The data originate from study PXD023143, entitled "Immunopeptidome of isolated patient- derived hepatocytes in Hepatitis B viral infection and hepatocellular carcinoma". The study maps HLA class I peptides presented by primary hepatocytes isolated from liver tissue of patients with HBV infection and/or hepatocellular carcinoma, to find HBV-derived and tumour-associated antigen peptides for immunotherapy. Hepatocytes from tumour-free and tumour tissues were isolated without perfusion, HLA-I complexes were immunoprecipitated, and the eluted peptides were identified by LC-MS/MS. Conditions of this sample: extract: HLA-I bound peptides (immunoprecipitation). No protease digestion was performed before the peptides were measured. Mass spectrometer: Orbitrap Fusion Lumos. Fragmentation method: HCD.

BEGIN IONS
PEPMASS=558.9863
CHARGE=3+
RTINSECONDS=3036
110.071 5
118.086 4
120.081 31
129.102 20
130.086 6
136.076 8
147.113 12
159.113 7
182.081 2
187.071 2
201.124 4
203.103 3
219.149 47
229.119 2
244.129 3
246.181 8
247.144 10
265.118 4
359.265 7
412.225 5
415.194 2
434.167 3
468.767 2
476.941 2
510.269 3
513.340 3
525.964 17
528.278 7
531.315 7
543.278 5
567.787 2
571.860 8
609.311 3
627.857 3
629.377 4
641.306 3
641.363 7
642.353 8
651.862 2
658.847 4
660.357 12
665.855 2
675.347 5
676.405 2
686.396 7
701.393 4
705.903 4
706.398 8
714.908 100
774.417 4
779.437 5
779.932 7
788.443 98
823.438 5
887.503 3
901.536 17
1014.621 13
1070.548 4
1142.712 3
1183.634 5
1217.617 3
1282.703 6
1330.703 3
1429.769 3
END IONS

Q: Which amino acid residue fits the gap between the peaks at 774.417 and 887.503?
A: Gap 113.086: leucine or isoleucine (L/I), residue mass 113.084.

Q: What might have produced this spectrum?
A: VFGNDKLIKEGDIVK (confidence 99%)

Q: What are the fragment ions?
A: 120.081 -> Imm-F; 129.102 -> y1-H2O; 130.086 -> y1-NH3; 147.113 -> y1; 187.071 -> int EG; 201.124 -> int DI-CO; 219.149 -> a2; 229.119 -> int DI; 244.129 -> int DK; 246.181 -> y2; 247.144 -> b2; 359.265 -> y3; 415.194 -> int GNDK; 434.167 -> int FGND; 476.941 -> y13+++; 525.964 -> y14+++; 531.315 -> y5; 571.860 -> y10++; 629.377 -> y11++; 642.353 -> y6-H2O; 658.847 -> b12++; 660.357 -> y6; 686.396 -> y12++; 705.903 -> y13-H2O++; 706.398 -> y13-NH3++; 714.908 -> y13++; 774.417 -> b7; 779.437 -> y14-H2O++; 779.932 -> y14-NH3++; 887.503 -> b8; 901.536 -> y8; 1014.621 -> y9; 1142.712 -> y10; 1429.769 -> b13